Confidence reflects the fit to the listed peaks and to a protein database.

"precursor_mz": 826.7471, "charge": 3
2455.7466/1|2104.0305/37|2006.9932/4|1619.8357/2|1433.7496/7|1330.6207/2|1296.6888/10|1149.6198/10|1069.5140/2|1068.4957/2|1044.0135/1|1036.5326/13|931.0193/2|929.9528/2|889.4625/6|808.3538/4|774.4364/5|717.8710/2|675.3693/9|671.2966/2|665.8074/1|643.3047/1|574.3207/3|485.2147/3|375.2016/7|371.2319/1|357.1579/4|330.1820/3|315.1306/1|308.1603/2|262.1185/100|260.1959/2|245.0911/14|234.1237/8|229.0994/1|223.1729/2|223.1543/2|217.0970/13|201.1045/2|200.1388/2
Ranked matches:
1. FNLPMQQWHFLFDVTGEQLK (99%)
Modifications: none
Monoisotopic mass: 2477.2202 Da
Matched intensity: 87%
Cleavages seen: 13 of 19
Source protein: Uncharacterized protein (NVIE_018560, A0A060HRG3)
Position in protein: 149-168
Measured neutral mass: 2477.219 Da
Residues whose order the peaks leave open: F1-N2, M5-Q7, G16-Q18, L19-K20
Ion assignments: 201.10 int PM-CO; 229.10 int PM; 234.12 a_2; 245.09 b_2-NH3; 260.20 y_2; 262.12 b_2; 315.13 int GEQ; 357.16 int PMQ; 371.23 y_3-NH3; 375.20 b_3; 485.21 int PMQQ; 574.32 y_5; 671.30 int PMQQW; 675.37 y_6; 774.44 y_7; 808.35 int PMQQWH; 889.46 y_8; 929.95 y_15-NH3^2; 1036.53 y_9; 1044.01 y_17-NH3^2; 1149.62 y_10; 1296.69 y_11; 1433.75 y_12; 1619.84 y_13; 2006.99 y_16; 2104.03 y_17

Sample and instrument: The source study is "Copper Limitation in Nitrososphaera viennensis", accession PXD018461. The sample material stems from Nitrososphaera viennensis EN76. Sample details: strain: EN76; material: cells; treatment: copper limitation (TETA chelator); time: 13 days; extract: TRIzol protein extract. The sample was digested using trypsin. Mass spectrometer used: Q Exactive Plus. These are deconvoluted peaks, so an ion of higher charge, the precursor included, can appear at its 1+ m/z.